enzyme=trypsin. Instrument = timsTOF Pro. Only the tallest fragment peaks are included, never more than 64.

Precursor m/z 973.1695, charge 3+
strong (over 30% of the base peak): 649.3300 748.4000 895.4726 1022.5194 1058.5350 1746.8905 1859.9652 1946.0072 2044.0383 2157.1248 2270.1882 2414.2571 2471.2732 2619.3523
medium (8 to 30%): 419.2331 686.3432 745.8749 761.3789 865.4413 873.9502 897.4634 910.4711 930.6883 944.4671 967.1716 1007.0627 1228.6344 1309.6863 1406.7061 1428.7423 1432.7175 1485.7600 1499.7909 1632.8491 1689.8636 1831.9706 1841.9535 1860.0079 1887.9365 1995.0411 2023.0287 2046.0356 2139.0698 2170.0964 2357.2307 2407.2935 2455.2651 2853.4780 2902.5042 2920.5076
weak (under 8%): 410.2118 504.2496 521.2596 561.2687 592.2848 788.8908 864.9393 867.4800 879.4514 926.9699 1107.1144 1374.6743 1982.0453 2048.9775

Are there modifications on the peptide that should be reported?
Yep: oxidation on M25.

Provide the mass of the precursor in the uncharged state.
(m/z − 1.00728) × 3 = 2916.487 Da.

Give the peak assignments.
b5 at 504.2496 | y8-NH3++ at 521.2596 | b6 at 561.2687 | y5 at 649.3300 | y6 at 748.4000 | b8 at 761.3789 | b18-H2O++ at 864.9393 | b18-NH3++ at 865.4413 | b18++ at 873.9502 | y7 at 895.4726 | y17++ at 944.4671 | prec-H2O+++ at 967.1716 | y18++ at 1022.5194 | y8 at 1058.5350 | y10 at 1228.6344 | y24++ at 1309.6863 | b14 at 1428.7423 | y12 at 1432.7175 | b15 at 1485.7600 | b16 at 1632.8491 | b17 at 1689.8636 | b18 at 1746.8905 | a19 at 1831.9706 | b19-H2O at 1841.9535 | b19 at 1859.9652 | y17 at 1887.9365 | a20 at 1995.0411 | b20 at 2023.0287 | y18 at 2044.0383 | y19-H2O at 2139.0698 | y19 at 2157.1248 | b21 at 2170.0964 | y20 at 2270.1882 | y21 at 2357.2307 | y22 at 2414.2571 | y23 at 2471.2732

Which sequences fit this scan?
GLEFGGSLIRPEATGFGGLYFVNQM[+15.9949]LK
Confidence: secure